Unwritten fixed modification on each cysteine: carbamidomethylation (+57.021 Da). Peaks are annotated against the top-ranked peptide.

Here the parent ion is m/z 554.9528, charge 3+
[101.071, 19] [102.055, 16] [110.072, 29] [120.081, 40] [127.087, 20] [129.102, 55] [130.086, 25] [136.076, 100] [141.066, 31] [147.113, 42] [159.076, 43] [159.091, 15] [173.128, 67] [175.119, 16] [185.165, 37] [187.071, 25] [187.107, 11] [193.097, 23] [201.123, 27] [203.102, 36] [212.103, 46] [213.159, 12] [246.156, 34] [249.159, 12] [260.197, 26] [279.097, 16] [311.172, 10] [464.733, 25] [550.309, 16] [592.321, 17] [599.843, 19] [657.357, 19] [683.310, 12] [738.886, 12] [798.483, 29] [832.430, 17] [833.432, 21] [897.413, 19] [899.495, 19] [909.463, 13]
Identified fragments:
136.076 immonium Y
129.102 y1-H2O+
159.076 a2+
147.113 y1+
260.197 y2+
130.086 y1-NH3+
187.071 b2+
657.357 y12++
899.495 y8+
599.843 y11++
102.055 immonium E
550.309 y10++
738.886 y13++
Interpretation: GEYDVTVPRAEGEIK [high]
Modified residues: none | Chemical formula: C72H115N19O26 | Precursor error: +6.3 ppm | Matched intensity: 39% | Cleavages seen: 7 of 14 | Protein: AHNAK nucleoprotein (Ahnak, E9Q616) | Taxon: Mus musculus | Order taken from the database: G1-E2, T6-V7, P8-E13

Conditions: Species listed for the study: Homo sapiens and Mus musculus. Enzyme: trypsin. The spectra were recorded with HCD fragmentation.